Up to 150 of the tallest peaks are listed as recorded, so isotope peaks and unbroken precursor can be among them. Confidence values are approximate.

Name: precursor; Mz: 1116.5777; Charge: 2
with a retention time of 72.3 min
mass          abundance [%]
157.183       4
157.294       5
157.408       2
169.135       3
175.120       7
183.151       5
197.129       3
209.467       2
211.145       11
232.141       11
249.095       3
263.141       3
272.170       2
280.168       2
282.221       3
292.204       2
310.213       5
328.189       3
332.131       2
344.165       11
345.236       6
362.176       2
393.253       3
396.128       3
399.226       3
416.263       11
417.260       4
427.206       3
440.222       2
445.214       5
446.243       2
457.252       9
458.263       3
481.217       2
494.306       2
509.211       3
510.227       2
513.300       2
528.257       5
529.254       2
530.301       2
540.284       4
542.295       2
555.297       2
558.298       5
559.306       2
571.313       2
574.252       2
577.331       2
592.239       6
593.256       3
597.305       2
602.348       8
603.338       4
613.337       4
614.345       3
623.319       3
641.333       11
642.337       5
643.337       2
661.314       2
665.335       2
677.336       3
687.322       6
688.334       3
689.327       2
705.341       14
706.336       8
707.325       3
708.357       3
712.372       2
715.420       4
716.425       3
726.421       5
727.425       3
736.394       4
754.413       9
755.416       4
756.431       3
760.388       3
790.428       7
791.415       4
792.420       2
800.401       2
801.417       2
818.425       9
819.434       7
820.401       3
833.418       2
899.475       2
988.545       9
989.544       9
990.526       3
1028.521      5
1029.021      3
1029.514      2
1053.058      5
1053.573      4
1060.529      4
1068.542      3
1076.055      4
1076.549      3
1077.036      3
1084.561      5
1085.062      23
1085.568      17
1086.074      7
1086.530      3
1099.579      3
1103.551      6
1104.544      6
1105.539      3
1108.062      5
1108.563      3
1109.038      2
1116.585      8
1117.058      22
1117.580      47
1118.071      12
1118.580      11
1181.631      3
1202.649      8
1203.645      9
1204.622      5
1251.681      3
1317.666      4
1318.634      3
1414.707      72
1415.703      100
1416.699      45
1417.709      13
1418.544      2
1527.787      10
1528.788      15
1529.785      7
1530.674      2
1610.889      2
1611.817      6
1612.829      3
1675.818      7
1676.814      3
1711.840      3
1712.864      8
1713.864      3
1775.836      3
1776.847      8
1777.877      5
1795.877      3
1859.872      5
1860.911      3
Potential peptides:
  LPVM(+15.99)TM(+15.99)IPDVDC(+57.02)LLWAIGR, 99%
Modified residues: oxidation on M4, oxidation on M6 and carbamidomethylation on C12; Error: +11.5 ppm; Explained intensity: 53%; Cleavages seen: 15 of 18; Taxon: Homo sapiens; Neutral mass: 2231.141 Da
Matched peaks:
175.120	y1
183.151	a2
211.145	b2
232.141	y2
282.221	a3
292.204	b3-H2O
310.213	b3
344.165	int(PVM(+15.99))
362.176	int(TM(+15.99)I)
393.253	b4-CH4SO
396.128	int(M(+15.99)TM(+15.99))
416.263	y4
445.214	int(PVM(+15.99)T)
457.252	b4
509.211	int(M(+15.99)TM(+15.99)I)
530.301	a5
540.284	b5-H2O
558.298	b5
559.306	b5 iso1
602.348	y5
641.333	b6-CH4SO
642.337	b6-CH4SO iso1
643.337	b6-CH4SO iso2
677.336	a6
687.322	b6-H2O
705.341	b6
715.420	y6
716.425	y6 iso1
790.428	a7
800.401	b7-H2O
818.425	b7
819.434	b7 iso1
988.545	y8
989.544	y8 iso1
1086.530	y9-NH3
1103.551	y9
1104.544	y9 iso1
1105.539	y9 iso2
1108.062	precursor-NH3++
1108.563	precursor-NH3++ iso1
1202.649	y10
1203.645	y10 iso1
1317.666	y11
1414.707	y12
1415.703	y12 iso1
1416.699	y12 iso2
1417.709	y12 iso3
1527.787	y13
1528.788	y13 iso1
1529.785	y13 iso2

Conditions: Sample species: Homo sapiens. The sample: material: kidney biopsy, formalin-fixed paraffin-embedded; clinical group: focal segmental glomerulosclerosis (children). The peptides result from digestion with trypsin. Mass spectrometer: Q Exactive HF. Fragmentation method: HCD.